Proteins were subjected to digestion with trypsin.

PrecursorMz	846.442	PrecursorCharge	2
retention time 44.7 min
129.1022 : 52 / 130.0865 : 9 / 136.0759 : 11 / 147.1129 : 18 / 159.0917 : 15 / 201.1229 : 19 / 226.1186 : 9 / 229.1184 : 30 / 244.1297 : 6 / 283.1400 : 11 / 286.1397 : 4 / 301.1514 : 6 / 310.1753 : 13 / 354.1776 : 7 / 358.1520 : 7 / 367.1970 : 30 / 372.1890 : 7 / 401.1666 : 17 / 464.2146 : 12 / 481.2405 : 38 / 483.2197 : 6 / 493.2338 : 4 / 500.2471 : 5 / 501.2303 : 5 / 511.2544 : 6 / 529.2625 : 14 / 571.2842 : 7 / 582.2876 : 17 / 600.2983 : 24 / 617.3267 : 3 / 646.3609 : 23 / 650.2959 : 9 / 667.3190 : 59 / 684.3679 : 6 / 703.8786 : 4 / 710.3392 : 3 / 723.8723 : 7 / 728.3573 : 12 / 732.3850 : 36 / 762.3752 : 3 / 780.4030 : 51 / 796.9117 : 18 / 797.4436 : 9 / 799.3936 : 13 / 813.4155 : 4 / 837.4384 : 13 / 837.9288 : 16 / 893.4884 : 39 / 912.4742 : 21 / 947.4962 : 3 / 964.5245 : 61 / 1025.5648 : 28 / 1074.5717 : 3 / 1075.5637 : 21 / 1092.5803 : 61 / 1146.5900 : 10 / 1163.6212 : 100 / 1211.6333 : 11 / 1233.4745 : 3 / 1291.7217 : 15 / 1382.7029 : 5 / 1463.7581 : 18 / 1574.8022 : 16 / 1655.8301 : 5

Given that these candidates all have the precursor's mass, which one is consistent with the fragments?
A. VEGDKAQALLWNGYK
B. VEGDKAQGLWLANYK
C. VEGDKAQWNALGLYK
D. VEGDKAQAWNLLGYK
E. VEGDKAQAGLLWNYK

Candidate A, VEGDKAQALLWNGYK. The b and y ion matches total 27 for A, 18 for B, 18 for C, 22 for D and 20 for E.

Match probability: 99%
Ion assignments: 1163.6212 [y10] | 964.5245 [y8] | 1092.5803 [y9] | 667.3190 [y5] | 129.1022 [y1-H2O] | 780.4030 [y6] | 893.4884 [y7] | 481.2405 [y4] | 732.3850 [y13++] | 367.1970 [y3] | 229.1184 [b2] | 1025.5648 [b10] | 600.2983 [b6] | 646.3609 [y11++] | 912.4742 [b9] | 1075.5637 [y9-NH3] | 201.1229 [a2] | 147.1129 [y1] | 1463.7581 [y13] | 796.9117 [y14++] | 401.1666 [b4] | 582.2876 [b6-H2O] | 837.9288 [precursor-NH3++] | 1574.8022 [y14-H2O] | 159.0917 [immonium W] | 1291.7217 [y11] | 529.2625 [b5] | 837.4384 [precursor-H2O++] | 799.3936 [b8] | 310.1753 [y2] | 728.3573 [b7] | 464.2146 [y4-NH3] | 1211.6333 [b11] | 136.0759 [immonium Y] | 1146.5900 [y10-NH3] | 650.2959 [y5-NH3] | 130.0865 [y1-NH3] | 723.8723 [y13-NH3++] | 372.1890 [internal GDKA] | 358.1520 [internal WNG] | 301.1514 [internal GDK] | 511.2544 [b5-H2O] | 244.1297 [internal DK] | 1382.7029 [b13] | 286.1397 [b3] | 703.8786 [y12++] | 947.4962 [y8-NH3] | 710.3392 [b7-H2O]